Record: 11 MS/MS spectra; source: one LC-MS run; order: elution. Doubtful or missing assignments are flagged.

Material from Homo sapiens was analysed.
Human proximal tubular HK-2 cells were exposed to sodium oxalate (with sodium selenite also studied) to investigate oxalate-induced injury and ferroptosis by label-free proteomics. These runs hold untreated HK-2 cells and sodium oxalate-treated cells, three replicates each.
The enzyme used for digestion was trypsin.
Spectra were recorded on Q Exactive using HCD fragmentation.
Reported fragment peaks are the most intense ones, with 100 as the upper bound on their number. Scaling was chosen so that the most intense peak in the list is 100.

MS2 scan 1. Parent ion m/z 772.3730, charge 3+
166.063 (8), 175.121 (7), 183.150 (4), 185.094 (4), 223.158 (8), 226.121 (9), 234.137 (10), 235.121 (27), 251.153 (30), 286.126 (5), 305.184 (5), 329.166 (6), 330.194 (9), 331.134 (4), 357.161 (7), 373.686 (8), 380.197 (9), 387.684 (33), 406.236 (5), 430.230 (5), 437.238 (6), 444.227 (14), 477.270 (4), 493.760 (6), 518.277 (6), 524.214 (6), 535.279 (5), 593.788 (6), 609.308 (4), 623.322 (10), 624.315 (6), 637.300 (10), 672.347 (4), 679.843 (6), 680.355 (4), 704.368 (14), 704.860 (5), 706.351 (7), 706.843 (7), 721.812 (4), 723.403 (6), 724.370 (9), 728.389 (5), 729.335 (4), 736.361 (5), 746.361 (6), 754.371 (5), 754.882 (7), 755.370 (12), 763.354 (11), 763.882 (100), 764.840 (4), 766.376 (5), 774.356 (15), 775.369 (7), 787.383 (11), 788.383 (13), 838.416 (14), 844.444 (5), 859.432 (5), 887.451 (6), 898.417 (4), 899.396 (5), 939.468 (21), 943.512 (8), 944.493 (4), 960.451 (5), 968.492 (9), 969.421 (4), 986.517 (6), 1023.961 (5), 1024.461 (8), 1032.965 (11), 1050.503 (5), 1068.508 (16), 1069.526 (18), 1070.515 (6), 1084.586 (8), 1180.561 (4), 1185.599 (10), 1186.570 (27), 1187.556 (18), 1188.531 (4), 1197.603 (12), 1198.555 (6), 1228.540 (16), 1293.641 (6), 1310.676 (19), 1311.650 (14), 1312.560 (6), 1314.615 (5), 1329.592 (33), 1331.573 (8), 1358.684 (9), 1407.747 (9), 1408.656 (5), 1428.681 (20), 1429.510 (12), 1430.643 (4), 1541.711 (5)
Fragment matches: {"y1 +R": 175.121, "y5": 623.322, "y6 +T": 724.370, "y7 +N": 838.416, "y8 +T": 939.468, "y9 +E": 1068.508, "y10 +C[+57.0215]": 1228.540, "y11 +T": 1329.592, "b2 +LH": 251.153, "b3 +E": 380.197, "b4²⁺ +A": 226.121, "b6 +EG": 637.300, "b7 +H": 774.356, "b7²⁺": 387.684, "b8 +I": 887.451, "b8²⁺": 444.227, "b9 +V": 986.517, "b9²⁺": 493.760, "y9-H2O": 1050.503, "y11-NH3": 1312.560, "y18-NH3²⁺": 1024.461, "b10-H2O²⁺": 535.279, "a2": 223.158, "a6": 609.308, "a7": 746.361}
Likeliest peptide: LHEAEGHIVTC[+57.0215]ETNTGEVYR [firm, 99%]

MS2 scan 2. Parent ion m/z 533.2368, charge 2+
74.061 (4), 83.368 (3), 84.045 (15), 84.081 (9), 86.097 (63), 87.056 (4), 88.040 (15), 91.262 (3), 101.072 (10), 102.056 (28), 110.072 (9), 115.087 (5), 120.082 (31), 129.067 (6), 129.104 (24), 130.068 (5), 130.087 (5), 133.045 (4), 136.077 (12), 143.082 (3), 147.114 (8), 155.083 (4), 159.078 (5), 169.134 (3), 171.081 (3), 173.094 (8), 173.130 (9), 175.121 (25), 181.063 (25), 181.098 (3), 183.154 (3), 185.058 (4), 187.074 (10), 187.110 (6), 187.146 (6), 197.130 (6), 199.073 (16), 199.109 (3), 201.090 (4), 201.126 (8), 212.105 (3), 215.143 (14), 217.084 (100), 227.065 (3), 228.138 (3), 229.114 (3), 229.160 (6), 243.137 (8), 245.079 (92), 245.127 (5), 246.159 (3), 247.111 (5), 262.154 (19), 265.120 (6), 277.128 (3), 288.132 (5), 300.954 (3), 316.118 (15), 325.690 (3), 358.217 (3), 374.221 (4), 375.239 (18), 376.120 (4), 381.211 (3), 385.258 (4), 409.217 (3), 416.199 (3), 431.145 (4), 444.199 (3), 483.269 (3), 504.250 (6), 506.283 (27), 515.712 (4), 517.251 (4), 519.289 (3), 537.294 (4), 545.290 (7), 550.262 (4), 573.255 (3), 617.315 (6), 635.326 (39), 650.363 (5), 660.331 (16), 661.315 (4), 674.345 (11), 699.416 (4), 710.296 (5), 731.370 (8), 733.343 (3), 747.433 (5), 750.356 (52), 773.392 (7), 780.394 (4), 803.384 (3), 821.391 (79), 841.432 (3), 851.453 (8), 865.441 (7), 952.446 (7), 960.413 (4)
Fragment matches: {"y1 +R": 175.121, "y2 +S": 262.154, "y3 +L": 375.239, "y4 +M": 506.283, "y5 +E": 635.326, "y6 +D": 750.356, "y7 +A": 821.391, "b2 +DE": 245.079, "b3 +A": 316.118, "b4 +D": 431.145, "y2-NH3": 245.127, "y3-NH3": 358.217, "y5-H2O": 617.315, "y7-H2O": 803.384, "a1": 88.040, "a2": 217.084, "int(AD-CO)": 159.078, "int(EA-CO)": 173.094, "int(LS-CO)": 173.130, "int(AD)": 187.074, "int(EA)": 201.090, "int(LS)": 201.126, "int(DEM)": 376.120, "imm(E-H2O)": 84.045, "imm(L/I)": 86.097, "imm(E)": 102.056}
Likeliest peptide: DEADEMLSR [firm, 99%]

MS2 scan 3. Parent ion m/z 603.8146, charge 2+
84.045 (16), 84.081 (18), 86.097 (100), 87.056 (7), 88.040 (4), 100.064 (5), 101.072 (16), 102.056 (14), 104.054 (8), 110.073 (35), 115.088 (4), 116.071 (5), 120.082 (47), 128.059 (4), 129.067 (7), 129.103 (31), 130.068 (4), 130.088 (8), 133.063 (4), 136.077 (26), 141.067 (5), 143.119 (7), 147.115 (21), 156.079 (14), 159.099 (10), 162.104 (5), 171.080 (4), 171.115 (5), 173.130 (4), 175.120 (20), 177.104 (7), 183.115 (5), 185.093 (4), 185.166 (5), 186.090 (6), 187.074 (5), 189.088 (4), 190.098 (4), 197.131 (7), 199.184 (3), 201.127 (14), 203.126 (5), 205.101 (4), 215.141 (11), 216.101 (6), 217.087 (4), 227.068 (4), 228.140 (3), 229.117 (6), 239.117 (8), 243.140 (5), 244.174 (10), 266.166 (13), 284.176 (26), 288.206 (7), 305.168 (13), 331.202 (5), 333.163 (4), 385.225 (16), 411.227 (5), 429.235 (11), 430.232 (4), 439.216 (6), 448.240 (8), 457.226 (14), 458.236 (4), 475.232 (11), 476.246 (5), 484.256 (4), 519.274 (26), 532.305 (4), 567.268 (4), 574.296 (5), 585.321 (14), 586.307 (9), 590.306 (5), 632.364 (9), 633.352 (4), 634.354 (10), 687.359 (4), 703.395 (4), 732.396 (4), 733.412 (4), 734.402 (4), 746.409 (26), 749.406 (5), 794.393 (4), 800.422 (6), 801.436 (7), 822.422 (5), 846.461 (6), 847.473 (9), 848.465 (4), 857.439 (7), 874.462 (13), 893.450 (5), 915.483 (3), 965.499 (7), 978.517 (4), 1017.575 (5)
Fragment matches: {"y1 +R": 175.120, "y2 +L": 288.206, "y3 +C[+57.0215]": 448.240, "y4 +A": 519.274, "y5 +I": 632.364, "y6 +N": 746.409, "y7 +Q": 874.462, "b2 +AG": 129.067, "b3 +G": 186.090, "b4 +F": 333.163, "y7-NH3": 857.439, "a2": 101.072, "imm(Q-NH3)": 84.045, "imm(L/I)": 86.097, "imm(N)": 87.056, "imm(F)": 120.082}
Likeliest peptide: AGGFQNIAC[+57.0215]LR [firm, 99%]

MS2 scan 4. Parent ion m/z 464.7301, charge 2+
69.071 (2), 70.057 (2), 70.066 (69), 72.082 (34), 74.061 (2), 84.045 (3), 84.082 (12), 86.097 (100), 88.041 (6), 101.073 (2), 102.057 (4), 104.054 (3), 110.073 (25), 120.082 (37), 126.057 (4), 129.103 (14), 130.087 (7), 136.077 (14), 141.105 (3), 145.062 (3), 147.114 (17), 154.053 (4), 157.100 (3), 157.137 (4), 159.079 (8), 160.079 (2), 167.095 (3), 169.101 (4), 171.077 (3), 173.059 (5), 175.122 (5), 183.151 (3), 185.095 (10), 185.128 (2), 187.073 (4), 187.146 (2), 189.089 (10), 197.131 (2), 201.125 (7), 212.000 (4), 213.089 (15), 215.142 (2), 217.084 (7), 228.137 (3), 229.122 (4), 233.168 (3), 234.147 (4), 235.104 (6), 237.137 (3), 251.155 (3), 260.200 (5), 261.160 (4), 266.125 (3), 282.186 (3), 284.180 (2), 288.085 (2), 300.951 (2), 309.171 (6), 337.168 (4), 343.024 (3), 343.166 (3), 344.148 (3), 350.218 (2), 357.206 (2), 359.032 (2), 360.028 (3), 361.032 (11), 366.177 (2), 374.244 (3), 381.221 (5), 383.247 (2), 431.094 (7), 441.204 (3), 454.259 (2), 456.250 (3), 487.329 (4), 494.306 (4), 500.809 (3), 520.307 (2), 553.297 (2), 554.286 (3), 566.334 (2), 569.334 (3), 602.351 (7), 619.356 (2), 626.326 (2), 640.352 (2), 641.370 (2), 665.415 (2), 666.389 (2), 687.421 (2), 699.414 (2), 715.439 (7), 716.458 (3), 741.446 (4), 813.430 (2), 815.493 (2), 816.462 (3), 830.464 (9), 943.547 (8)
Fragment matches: {"y1 +K": 147.114, "y2 +S": 234.147, "y3 +F": 381.221, "y4 +I": 494.306, "y5 +F": 641.370, "y7 +GD": 813.430, "b2 +DG": 173.059, "b3 +D": 288.085, "y1-H2O": 129.103, "y1-NH3": 130.087, "a1": 88.041, "a2": 145.062, "imm(K-NH3)": 84.082, "imm(L/I)": 86.097, "imm(F)": 120.082}
Likeliest peptide: DGDFIFSK [fair, 80%]

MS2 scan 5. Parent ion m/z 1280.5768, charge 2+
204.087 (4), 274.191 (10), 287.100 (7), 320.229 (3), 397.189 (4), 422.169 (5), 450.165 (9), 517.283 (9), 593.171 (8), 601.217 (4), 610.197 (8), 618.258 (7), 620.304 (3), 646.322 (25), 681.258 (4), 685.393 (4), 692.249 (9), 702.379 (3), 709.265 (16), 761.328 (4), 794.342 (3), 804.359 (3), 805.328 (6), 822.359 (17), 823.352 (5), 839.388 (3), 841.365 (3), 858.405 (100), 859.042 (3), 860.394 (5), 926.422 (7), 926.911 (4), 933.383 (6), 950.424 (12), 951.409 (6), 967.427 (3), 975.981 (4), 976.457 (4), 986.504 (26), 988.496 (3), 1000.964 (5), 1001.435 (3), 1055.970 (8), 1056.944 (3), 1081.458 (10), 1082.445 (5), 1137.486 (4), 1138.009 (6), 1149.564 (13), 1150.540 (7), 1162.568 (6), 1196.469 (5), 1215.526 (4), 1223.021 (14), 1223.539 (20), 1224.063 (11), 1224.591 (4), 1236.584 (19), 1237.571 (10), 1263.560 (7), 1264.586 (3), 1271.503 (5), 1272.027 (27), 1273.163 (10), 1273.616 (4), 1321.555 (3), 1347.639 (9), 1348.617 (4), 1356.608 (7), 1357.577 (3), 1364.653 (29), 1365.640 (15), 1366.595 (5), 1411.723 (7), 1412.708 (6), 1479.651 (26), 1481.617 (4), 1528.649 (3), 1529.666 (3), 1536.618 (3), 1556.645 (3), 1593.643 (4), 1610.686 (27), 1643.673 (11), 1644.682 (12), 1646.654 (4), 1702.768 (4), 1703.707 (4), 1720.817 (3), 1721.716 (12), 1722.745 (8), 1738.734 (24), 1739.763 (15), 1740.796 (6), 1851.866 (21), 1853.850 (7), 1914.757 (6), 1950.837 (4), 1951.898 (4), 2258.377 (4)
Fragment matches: {"y2 +VR": 274.191, "y4 +NE": 517.283, "y5 +E": 646.322, "y6 +D": 761.328, "y7 +P": 858.405, "y8 +K": 986.504, "y9 +Y": 1149.564, "y10 +S": 1236.584, "y11 +Q": 1364.653, "y12 +D": 1479.651, "y13 +M": 1610.686, "y15 +LQ": 1851.866, "y15²⁺": 926.422, "y16²⁺ +V": 975.981, "y17²⁺ +C[+57.0215]": 1055.970, "y20²⁺ +GN[+0.9840]Y": 1223.539, "b3 +NGN[+0.9840]": 287.100, "b4 +Y": 450.165, "b5 +C[+57.0215]": 610.197, "b6 +V": 709.265, "b7 +L": 822.359, "b8 +Q": 950.424, "b9 +M": 1081.458, "b10 +D": 1196.469, "y7-NH3": 841.365, "y11-NH3": 1347.639, "y14-NH3": 1721.716, "b5-NH3": 593.171, "b6-NH3": 692.249, "b7-NH3": 805.328, "b8-NH3": 933.383, "b13-H2O": 1556.645, "a4": 422.169, "precursor-NH3²⁺": 1272.027}
Likeliest peptide: NGN[+0.9840]YC[+57.0215]VLQMDQSYKPDENEVR [tentative, 55%] or N[+0.9840]GNYC[+57.0215]VLQMDQSYKPDENEVR [speculative, 35%]
Positional isomers that this scan does not fully resolve.

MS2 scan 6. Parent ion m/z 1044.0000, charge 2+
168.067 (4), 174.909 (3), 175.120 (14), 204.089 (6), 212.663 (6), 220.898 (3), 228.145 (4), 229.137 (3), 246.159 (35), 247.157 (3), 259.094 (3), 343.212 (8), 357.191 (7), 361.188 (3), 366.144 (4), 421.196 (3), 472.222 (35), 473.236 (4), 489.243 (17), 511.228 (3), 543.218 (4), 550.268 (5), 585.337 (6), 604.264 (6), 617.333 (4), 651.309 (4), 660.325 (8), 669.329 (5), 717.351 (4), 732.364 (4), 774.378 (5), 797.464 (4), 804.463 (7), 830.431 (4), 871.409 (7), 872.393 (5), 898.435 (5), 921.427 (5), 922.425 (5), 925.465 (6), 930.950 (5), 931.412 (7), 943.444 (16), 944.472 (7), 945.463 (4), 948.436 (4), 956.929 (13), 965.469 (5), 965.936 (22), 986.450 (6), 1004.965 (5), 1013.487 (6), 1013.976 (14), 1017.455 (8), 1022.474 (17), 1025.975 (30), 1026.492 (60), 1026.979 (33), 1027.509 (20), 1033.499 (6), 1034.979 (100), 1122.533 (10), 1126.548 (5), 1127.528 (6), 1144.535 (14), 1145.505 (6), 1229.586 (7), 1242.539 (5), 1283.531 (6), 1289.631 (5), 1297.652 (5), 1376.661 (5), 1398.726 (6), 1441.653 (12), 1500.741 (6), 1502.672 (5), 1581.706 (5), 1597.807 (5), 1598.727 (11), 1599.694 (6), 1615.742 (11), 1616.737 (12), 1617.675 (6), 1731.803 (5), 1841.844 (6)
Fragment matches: {"y1 +R": 175.120, "y2 +A": 246.159, "y3 +D": 361.188, "y4 +Q": 489.243, "y5 +D": 604.264, "y6 +I": 717.351, "y7 +L": 830.431, "y9 +YE[+21.9819]": 1144.535, "y14": 1615.742, "y17²⁺ +AED": 965.936, "b2 +RA": 228.145, "b3 +E": 357.191, "b4 +D": 472.222, "b9": 943.444, "b14": 1598.727, "b16 +QD": 1841.844, "b16²⁺": 921.427, "b17²⁺ +A": 956.929, "y10-NH3": 1242.539, "b5-H2O": 511.228, "b14-NH3": 1581.706, "b17-NH3²⁺": 948.436, "precursor-H2O²⁺": 1034.979, "y14 iso1": 1616.737}
Likeliest peptide: RAEDGSVIDYELIDQDAR, carrying a sodium ion in place of a proton (+21.982 Da) at an undetermined site [good, 90%]

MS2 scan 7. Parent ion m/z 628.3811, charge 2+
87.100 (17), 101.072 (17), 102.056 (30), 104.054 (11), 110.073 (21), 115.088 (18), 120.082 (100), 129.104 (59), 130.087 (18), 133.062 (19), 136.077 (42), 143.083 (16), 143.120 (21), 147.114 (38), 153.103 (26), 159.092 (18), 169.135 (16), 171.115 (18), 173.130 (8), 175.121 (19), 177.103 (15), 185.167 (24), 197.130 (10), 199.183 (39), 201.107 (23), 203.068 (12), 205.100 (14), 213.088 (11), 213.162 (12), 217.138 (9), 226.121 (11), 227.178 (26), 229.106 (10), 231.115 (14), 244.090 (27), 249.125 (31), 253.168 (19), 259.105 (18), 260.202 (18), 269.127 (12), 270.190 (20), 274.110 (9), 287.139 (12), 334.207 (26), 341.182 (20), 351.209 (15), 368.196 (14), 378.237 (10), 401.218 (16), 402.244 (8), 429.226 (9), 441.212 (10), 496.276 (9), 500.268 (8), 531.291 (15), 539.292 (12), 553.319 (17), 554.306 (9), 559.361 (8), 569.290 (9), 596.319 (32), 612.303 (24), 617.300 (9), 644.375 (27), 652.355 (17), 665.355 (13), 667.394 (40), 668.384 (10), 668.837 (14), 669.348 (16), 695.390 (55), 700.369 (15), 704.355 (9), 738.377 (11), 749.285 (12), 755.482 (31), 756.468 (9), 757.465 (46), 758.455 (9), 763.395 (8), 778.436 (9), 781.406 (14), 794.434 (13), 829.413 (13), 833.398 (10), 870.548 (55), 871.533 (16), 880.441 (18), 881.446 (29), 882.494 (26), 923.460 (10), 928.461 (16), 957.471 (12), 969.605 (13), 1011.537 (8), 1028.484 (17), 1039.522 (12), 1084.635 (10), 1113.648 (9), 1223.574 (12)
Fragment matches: {"y1 +R": 175.121, "y3 +NL": 402.244, "y4 +E": 531.291, "y5 +L": 644.375, "y6 +L": 757.465, "y7 +I": 870.548, "y8 +V": 969.605, "y10 +GS": 1113.648, "b2 +AA": 143.083, "b4 +GS": 287.139, "b4-H2O": 269.127, "b5-H2O": 368.196, "a2": 115.088, "imm(E)": 102.056}
Likeliest peptide: AAGSVILLENLR [good, 90%]

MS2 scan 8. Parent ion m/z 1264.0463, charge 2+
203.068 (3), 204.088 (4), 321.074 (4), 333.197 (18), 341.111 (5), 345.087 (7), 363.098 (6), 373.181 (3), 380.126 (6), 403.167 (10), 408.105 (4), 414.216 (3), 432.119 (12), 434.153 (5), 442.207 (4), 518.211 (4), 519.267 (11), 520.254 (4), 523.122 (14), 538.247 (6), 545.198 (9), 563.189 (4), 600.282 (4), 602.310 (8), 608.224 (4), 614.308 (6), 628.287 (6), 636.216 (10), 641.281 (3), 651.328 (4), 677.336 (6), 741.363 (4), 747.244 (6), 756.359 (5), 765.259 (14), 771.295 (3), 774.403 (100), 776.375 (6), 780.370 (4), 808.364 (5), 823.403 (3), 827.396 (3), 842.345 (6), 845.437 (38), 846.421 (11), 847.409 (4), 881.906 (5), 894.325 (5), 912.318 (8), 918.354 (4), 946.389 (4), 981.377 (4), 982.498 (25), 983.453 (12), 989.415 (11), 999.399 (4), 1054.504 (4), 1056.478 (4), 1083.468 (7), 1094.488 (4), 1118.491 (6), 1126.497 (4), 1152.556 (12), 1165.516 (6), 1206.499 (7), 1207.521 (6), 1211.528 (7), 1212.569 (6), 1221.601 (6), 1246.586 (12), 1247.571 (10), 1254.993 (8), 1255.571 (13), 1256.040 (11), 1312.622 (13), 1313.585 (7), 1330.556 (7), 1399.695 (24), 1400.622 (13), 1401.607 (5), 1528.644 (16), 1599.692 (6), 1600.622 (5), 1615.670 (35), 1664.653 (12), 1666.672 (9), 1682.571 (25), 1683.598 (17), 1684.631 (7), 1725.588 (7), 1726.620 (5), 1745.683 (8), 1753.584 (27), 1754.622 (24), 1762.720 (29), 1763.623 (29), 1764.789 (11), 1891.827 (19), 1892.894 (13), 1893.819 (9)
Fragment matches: {"y2 +WK": 333.197, "y3 +W": 519.267, "y5 +GT": 677.336, "y6 +P": 774.403, "y7 +A": 845.437, "y8 +H": 982.498, "y11 +C[+57.0215]GL": 1312.622, "y14²⁺ +SES": 808.364, "y15²⁺ +F": 881.906, "y16 +E": 1891.827, "y20²⁺": 1206.499, "b2 +DS": 203.068, "b3 +C[+57.0215]": 363.098, "b4 +C[+57.0215]": 523.122, "b5 +L": 636.216, "b6 +E": 765.259, "b7 +F": 912.318, "y4-H2O": 602.310, "b3-H2O": 345.087, "b6-H2O": 747.244, "b7-H2O": 894.325, "int(C[+57.0215]LE)": 403.167, "int(C[+57.0215]C[+57.0215]L)": 434.153, "int(PGTW)": 442.207, "int(PGTWW)": 628.287}
Likeliest peptide: DSC[+57.0215]C[+57.0215]LEFSESC[+57.0215]GLHAPGTWWK [firm, 99%]

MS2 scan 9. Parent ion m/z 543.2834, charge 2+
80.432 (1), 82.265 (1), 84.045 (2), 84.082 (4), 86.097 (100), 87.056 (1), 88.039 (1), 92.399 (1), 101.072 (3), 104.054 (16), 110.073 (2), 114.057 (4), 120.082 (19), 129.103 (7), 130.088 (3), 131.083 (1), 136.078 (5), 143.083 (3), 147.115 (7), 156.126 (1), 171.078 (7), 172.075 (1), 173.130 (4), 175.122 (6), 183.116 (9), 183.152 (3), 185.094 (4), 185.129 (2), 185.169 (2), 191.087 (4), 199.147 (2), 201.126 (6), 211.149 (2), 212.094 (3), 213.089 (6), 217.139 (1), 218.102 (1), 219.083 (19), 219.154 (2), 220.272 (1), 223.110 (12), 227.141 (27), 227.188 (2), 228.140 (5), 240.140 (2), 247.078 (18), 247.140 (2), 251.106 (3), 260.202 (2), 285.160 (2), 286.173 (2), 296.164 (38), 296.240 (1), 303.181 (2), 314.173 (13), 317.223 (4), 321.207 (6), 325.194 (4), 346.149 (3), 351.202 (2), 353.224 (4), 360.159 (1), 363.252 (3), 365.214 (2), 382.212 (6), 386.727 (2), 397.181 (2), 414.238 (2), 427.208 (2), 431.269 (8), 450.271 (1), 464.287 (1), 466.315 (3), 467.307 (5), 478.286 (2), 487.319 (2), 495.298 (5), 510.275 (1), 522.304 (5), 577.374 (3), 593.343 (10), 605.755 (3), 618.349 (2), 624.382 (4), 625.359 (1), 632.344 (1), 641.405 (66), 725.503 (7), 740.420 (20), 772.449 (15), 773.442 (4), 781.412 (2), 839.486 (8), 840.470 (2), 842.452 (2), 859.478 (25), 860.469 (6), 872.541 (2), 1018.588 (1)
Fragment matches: {"y1 +R": 175.122, "y4 +SFI": 522.304, "y5 +A": 593.343, "y6 +F": 740.420, "y7 +V": 839.486, "b2 +DM": 247.078, "b3 +V": 346.149, "a1": 88.039, "a2": 219.083, "imm(L/I)": 86.097, "imm(M)": 104.054, "imm(F)": 120.082}
Likeliest peptide: DMVFASFIR [tentative, 55%]

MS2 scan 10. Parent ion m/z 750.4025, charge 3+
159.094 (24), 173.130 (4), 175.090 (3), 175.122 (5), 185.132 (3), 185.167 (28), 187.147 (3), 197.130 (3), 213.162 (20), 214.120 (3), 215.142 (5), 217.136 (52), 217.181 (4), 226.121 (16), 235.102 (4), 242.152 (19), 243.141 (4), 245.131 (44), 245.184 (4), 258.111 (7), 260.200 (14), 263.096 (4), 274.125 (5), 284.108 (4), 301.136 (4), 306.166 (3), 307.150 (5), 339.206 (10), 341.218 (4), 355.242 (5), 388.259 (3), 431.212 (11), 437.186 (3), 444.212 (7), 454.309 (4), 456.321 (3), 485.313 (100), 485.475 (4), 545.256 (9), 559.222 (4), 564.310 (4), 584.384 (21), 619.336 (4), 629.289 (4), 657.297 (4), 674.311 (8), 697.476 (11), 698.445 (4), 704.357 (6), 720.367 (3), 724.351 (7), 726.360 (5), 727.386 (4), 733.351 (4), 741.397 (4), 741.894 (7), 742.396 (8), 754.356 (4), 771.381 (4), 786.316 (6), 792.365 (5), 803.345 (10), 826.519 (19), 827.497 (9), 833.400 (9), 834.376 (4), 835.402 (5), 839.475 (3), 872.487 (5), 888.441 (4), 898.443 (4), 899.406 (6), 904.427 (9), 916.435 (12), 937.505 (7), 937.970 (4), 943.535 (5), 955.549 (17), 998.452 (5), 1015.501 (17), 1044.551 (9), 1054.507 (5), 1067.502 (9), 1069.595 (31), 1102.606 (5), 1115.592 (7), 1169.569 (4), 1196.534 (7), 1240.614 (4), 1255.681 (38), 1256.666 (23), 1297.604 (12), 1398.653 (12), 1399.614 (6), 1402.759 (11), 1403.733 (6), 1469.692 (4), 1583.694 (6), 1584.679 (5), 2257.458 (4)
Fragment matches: {"y5": 704.357, "y6 +E": 833.400, "y7 +A": 904.427, "y8 +Y": 1067.502, "y9 +E": 1196.534, "y10 +T": 1297.604, "y11 +T": 1398.653, "y12 +A": 1469.692, "y13 +N": 1583.694, "y13²⁺": 792.365, "y15²⁺ +LV": 898.443, "b2 +LV": 213.162, "b4 +LQ": 454.309, "y7-NH3²⁺": 444.212, "a2": 185.167}
Likeliest peptide: LVLQLVNATTEYAEFLHC[+57.0215]K [good, 90%]

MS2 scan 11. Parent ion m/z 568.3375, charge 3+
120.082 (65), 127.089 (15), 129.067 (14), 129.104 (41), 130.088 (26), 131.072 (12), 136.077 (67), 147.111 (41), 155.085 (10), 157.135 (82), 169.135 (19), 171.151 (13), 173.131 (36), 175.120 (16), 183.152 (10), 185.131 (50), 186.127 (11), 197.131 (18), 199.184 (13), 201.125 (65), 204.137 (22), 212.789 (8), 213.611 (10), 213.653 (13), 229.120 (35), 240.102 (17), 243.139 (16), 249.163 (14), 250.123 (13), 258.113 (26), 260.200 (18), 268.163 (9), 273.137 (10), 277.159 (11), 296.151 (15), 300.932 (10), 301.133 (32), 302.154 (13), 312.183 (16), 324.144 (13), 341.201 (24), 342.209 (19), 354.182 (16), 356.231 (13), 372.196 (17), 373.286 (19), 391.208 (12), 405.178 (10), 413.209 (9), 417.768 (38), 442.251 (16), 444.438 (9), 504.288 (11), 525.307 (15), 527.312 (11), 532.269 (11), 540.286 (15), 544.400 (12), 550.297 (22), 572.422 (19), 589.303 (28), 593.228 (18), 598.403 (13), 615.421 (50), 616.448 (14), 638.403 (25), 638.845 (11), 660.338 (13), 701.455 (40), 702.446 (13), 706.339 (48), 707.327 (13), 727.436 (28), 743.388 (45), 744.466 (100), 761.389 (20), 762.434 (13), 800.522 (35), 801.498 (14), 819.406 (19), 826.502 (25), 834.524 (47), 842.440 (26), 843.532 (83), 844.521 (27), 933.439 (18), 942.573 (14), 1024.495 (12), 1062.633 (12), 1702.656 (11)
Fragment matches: {"y1 +K": 147.111, "y2 +I": 260.200, "y3 +L": 373.286, "y5 +AK[+43.0058]": 615.421, "y6 +E": 744.466, "y7 +V": 843.532, "b2 +AL": 185.131, "b5 +EQF": 589.303, "b6 +A": 660.338, "b7 +T": 761.389, "y1-H2O": 129.104, "y1-NH3": 130.088, "y5-NH3": 598.403, "y6-NH3": 727.436, "y7-NH3": 826.502, "b7-H2O": 743.388, "b8-H2O": 842.440, "a2": 157.135, "int(AK[+43.0058]L)": 356.231, "int(EQF)": 405.178, "imm(F)": 120.082}
Likeliest peptide: ALEQFATVVEAK[+43.0058]LIK [good, 90%]